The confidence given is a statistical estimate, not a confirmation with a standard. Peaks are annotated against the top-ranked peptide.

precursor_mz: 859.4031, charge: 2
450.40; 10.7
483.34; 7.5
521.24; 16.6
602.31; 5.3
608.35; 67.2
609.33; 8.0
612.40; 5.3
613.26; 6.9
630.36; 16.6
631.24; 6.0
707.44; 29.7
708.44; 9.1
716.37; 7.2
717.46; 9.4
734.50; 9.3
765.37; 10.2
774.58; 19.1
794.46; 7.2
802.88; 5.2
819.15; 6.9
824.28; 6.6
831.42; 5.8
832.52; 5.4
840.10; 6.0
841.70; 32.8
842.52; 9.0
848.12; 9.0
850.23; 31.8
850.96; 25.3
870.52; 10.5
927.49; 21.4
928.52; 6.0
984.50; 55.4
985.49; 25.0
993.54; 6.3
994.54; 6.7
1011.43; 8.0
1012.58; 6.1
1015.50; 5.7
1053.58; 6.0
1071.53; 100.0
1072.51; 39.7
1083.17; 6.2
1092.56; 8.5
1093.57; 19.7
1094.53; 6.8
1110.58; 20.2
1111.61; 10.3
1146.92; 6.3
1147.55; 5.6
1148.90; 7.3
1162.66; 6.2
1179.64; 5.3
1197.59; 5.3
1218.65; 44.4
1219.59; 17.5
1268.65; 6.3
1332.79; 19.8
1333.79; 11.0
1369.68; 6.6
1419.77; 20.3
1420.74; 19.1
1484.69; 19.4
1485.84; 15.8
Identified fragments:
y4 450.40
y5 +A 521.24
y6 +S 608.35
y7 +V 707.44
y8 +Y 870.52
y9 +G 927.49
y10 +G 984.50
y11 +S 1071.53
y12 +F 1218.65
y13 +N 1332.79
y14 +S 1419.77
y15²⁺ +Q 774.58
y16²⁺ +G 802.88
b7 734.50
b10 +GGY 1011.43
b11 +V 1110.58
b12 +S 1197.59
b13 +A 1268.65
b14 +T 1369.68
b15 +D 1484.69
y11-H2O 1053.58
y15-H2O²⁺ 765.37
b5-NH3 483.34
b6-NH3 630.36
b7-H2O 716.37
b7-NH3 717.46
b9-NH3 831.42
b10-H2O 993.54
b10-NH3 994.54
b11-H2O 1092.56
b11-NH3 1093.57
b12-H2O 1179.64
precursor-H2O²⁺ 850.23
y6+i 609.33
b6-NH3+i 631.24
y7+i 708.44
y9+i 928.52
y10+i 985.49
b10+i 1012.58
y11+i 1072.51
b11-NH3+i 1094.53
b11+i 1111.61
y12+i 1219.59
y13+i 1333.79
y14+i 1420.74
b15+i 1485.84
Peptide: LGQSNFSGGYVSATDSK
ID confidence: almost certain, 99%
Error: -2.2 ppm; Intensity explained: 83%; Bond coverage: 15 of 16; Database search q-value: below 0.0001; Precursor neutral mass: 1716.792 Da; Stretches of unproven order: S16-K17

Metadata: Species listed for the study: Bathymodiolus thermophilus and Bathymodiolus azoricus. Recorded for this sample: material: gill tissue. The proteins underwent trypsin digestion. The fragment scans are low resolution (about ±0.5 m/z).